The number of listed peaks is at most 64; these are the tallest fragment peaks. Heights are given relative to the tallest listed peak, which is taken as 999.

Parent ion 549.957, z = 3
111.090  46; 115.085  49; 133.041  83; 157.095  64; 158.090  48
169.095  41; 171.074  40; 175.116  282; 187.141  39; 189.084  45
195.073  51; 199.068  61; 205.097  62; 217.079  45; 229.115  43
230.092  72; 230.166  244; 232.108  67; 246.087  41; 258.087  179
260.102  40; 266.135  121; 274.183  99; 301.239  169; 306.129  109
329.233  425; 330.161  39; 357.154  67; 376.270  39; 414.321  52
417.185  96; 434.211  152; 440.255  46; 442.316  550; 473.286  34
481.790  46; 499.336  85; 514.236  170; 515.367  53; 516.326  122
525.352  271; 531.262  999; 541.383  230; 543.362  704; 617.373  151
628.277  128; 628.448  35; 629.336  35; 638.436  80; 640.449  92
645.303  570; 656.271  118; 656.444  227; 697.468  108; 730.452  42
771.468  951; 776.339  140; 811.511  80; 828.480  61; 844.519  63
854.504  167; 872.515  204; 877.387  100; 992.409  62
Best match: (tmt)-VLTLDTMNPC(cam)VR, 99%
Modifications: a TMT 6/10/11-plex tag on the N-terminus and carbamidomethylation on C10 | Elemental formula: C67[13C]4H123N18[15N]O21S2 | Theoretical neutral mass: 1646.8687 Da | Explained intensity: 82% | Protein: Alanine aminotransferase 1 (Gpt, Q8QZR5) | Species: Mus musculus
Fragment ions: 175.116 y1, 274.183 y2, 434.211 y3, 531.262 y4, 266.135 y4 2+, 645.303 y5, 776.339 y6, 877.387 y7, 992.409 y8, 329.233 b1, 442.316 b2, 543.362 b3, 656.444 b4, 771.468 b5, 872.515 b6, 158.090 y1-NH3, 417.185 y3-NH3, 514.236 y4-NH3, 628.277 y5-NH3, 525.352 b3-H2O, 638.436 b4-H2O, 854.504 b6-H2O, 301.239 a1, 414.321 a2, 515.367 a3, 628.448 a4, 844.519 a6, 189.084 internal DT-CO, 199.068 internal DT-H2O, 217.079 internal DT, 229.115 internal LD, 230.092 internal PC(cam)-CO, 232.108 internal C(cam)V-CO, 246.087 internal MN, 258.087 internal PC(cam), 260.102 internal C(cam)V, 330.161 internal TLD, 357.154 internal PC(cam)V, 133.041 Imm-C(cam), 230.166 tag ion

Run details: The sample analysed here came from Mus musculus. The sample: run type: fraction series; material: striatum; mixed conditions: vehicle + L-dopa and sitagliptin + L-dopa; fraction: fraction 11. Protein cleavage by trypsin. Note that the data were acquired on Orbitrap Exploris 240 with HCD fragmentation.